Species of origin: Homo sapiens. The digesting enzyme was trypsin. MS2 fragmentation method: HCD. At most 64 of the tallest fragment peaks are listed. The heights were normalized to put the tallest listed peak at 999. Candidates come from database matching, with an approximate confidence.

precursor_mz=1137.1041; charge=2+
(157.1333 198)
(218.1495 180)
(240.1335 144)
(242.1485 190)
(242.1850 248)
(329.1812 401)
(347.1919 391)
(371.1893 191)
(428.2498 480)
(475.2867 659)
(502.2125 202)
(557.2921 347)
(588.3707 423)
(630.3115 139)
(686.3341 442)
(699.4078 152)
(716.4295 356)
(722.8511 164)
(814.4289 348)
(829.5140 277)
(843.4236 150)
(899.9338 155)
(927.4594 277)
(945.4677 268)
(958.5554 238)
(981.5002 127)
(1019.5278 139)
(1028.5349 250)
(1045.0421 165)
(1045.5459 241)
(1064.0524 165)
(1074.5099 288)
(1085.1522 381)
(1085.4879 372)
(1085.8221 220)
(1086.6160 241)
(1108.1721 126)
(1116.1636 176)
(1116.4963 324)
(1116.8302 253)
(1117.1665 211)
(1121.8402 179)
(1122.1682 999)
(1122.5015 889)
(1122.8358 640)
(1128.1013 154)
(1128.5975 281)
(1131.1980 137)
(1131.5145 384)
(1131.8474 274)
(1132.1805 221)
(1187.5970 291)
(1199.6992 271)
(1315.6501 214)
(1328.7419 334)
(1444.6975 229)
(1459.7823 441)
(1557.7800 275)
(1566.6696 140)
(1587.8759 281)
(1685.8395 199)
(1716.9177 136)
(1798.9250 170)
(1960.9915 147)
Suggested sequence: ALKDEEKMELQEIQLKEAK (prob. 0.99)
Elemental formula: C98H169N25O34S
Share of listed intensity explained: 64%
Cleavages seen: 17 of 18
Peak assignments: 157.1333 (a2); 218.1495 (y2); 242.1485 (internal LQ); 242.1850 (internal LK); 329.1812 (y3-H2O); 347.1919 (y3); 371.1893 (internal ELQ); 428.2498 (b4); 475.2867 (y4); 502.2125 (internal KDEE); 557.2921 (b5); 588.3707 (y5); 686.3341 (b6); 699.4078 (y6-NH3); 716.4295 (y6); 722.8511 (b12(2+)); 814.4289 (b7); 829.5140 (y7); 843.4236 (b14(2+)); 927.4594 (b8-H2O); 945.4677 (b8); 958.5554 (y8); 1019.5278 (b17-H2O(2+)); 1028.5349 (b17(2+)); 1045.0421 (y17(2+)); 1045.5459 (y17(2+) M+1); 1064.0524 (b18(2+)); 1074.5099 (b9); 1086.6160 (y9); 1128.1013 (p-H2O(2+)); 1128.5975 (p-NH3(2+)); 1187.5970 (b10); 1199.6992 (y10); 1315.6501 (b11); 1328.7419 (y11); 1444.6975 (b12); 1459.7823 (y12); 1557.7800 (b13); 1587.8759 (y13); 1685.8395 (b14); 1716.9177 (y14); 1798.9250 (b15); 1960.9915 (y16)